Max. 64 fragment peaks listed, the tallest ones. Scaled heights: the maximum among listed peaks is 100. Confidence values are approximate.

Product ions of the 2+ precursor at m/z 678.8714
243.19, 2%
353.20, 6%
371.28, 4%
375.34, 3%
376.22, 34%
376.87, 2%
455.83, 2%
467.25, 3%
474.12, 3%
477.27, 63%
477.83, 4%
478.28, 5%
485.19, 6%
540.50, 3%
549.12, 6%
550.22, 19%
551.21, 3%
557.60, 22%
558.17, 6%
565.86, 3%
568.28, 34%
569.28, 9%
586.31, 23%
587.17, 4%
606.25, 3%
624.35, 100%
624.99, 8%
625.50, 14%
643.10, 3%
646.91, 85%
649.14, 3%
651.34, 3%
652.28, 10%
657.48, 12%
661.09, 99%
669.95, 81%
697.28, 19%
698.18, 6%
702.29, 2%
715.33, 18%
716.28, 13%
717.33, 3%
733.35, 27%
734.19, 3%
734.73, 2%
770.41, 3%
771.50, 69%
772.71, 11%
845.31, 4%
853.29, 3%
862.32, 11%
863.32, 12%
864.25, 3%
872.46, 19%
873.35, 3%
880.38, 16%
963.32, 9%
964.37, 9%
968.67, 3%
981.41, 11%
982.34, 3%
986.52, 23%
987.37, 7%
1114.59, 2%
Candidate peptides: {"ELQNTFFTK(tmt)": "99%"}
PTMs: a TMT 6/10/11-plex tag on K9
Formula: C60[13C]4H98N13[15N]O18
Theoretical neutral mass: 1355.7288 Da
Precursor error: -0.4 ppm
Share of listed intensity explained: 61%
Backbone bonds with an ion: 7 of 8
Source protein: Phycobilisome 7.8 kDa linker polypeptide, allophycocyanin-associated, core (apcC, B1X3X5)
Precursor neutral mass: 1355.728 Da
Assigned peaks: 243.19 b2, 353.20 b3-18, 371.28 b3, 376.22 y1, 467.25 b4-18, 477.27 y2, 485.19 b4, 568.28 b5-18, 569.28 b5-18 M+1, 586.31 b5, 587.17 b5 M+1, 606.25 y3-18, 624.35 y3, 669.95 parent-18^2, 715.33 b6-18, 733.35 b6, 734.19 b6 M+1, 771.50 y4, 862.32 b7-18, 863.32 b7-17, 864.25 b7-17 M+1, 872.46 y5, 873.35 y5 M+1, 880.38 b7, 963.32 b8-18, 964.37 b8-17, 981.41 b8, 982.34 b8 M+1, 986.52 y6, 987.37 y6 M+1, 1114.59 y7

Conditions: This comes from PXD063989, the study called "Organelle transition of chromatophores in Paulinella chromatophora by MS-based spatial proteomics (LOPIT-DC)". The biological source of the sample is Paulinella chromatophora. Bead-beating lysis, differential centrifugation into 10 fractions plus lysate; protein aggregation capture with trypsin digestion; TMT 11-plex labelling and pooling; 8 peptide fractions by BioSPE PepFrac tips; Orbitrap Fusion Lumos. Recorded for this sample: material: cells; channels: 10 differential centrifugation fractions plus whole cell lysate. Proteins were subjected to digestion with trypsin. The instrument in this experiment was Orbitrap Fusion Lumos; ions were fragmented by CID. Fragment tolerance: 0.5 m/z.